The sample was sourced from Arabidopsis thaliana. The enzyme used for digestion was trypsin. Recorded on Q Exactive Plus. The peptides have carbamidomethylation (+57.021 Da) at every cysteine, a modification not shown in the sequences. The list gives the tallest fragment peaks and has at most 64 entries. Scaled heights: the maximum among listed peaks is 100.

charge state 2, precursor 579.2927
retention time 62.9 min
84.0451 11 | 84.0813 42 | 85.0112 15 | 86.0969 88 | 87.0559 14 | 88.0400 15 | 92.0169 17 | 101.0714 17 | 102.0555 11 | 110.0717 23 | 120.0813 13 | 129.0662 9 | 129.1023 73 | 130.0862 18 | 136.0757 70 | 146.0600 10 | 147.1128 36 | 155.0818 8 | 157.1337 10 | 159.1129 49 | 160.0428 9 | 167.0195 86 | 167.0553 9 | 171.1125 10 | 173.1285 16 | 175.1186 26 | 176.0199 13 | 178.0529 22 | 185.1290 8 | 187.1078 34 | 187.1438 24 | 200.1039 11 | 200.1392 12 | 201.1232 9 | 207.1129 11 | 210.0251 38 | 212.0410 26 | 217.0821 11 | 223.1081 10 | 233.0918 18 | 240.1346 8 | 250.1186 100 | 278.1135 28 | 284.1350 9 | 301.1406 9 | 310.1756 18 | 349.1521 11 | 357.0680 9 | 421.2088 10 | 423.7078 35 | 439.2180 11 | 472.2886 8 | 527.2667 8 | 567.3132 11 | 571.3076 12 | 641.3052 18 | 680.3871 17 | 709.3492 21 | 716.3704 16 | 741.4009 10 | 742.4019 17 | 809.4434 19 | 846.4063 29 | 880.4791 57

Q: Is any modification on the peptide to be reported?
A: None.

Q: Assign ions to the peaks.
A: 147.1128 -> y1 +K; 310.1756 -> y2 +Y; 439.2180 -> y3 +E; 567.3132 -> y4 +K; 809.4434 -> y6 +EI; 880.4791 -> y7 +A; 278.1135 -> b2 +NY; 349.1521 -> b3 +A; 129.1023 -> y1-H2O; 130.0862 -> y1-NH3; 421.2088 -> y3-H2O; 87.0559 -> a1; 250.1186 -> a2; 84.0451 -> imm(E-H2O); 84.0813 -> imm(K-NH3); 86.0969 -> imm(L/I); 102.0555 -> imm(E); 136.0757 -> imm(Y)

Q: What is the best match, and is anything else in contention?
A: NYAEIKEYK
Match probability: 0.99
Also possible: none found